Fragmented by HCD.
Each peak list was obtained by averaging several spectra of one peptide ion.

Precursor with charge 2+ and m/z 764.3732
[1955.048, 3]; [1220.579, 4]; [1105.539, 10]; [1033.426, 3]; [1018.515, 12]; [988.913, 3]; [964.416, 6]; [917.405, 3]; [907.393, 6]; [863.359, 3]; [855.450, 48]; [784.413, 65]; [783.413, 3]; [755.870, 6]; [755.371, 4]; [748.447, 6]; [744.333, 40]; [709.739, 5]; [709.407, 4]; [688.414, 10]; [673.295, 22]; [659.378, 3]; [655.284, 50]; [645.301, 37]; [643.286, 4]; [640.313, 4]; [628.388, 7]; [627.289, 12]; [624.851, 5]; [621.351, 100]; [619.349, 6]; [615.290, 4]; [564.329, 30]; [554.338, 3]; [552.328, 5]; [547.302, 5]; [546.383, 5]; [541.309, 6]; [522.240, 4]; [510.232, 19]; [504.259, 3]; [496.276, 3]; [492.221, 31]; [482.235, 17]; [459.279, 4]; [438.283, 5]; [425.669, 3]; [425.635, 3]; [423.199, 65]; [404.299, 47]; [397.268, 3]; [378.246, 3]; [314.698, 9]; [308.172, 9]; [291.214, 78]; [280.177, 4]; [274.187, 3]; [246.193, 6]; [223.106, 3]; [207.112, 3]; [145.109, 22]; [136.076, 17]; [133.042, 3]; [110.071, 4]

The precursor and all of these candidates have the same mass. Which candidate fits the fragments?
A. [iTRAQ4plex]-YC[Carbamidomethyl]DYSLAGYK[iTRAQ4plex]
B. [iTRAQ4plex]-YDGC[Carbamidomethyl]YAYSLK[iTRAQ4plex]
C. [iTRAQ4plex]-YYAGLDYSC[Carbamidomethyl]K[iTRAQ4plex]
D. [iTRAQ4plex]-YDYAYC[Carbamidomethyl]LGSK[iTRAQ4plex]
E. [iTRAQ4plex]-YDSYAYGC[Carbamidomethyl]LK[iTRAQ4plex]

E; [iTRAQ4plex]-YDSYAYGC[Carbamidomethyl]LK[iTRAQ4plex]. Matching the b and y ions to the spectrum gives 3 for A, 6 for B, 3 for C, 6 for D and 16 for E.

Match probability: 0.99
Marked peaks:
y(1) 291.214
y(2) 404.299
y(3) 564.329
y(4) 621.351
y(5) 784.413
y(6) 855.450
y(7) 1018.515
y(8) 1105.539
y(9) 1220.579
b(1) 308.172
b(2) 423.199
b(3) 510.232
b(4) 673.295
b(5) 744.333
b(6) 907.393
b(7) 964.416
y(1)-17 274.187
y(3)-17 547.302
b(3)-18 492.221
b(4)-18 655.284
a(1) 280.177
a(3) 482.235
a(4) 645.301
precursor-18^2+ 755.371
C(cam) immonium 133.042
Y immonium 136.076
intact tag 145.109
precursor-18^2+ 13C 755.870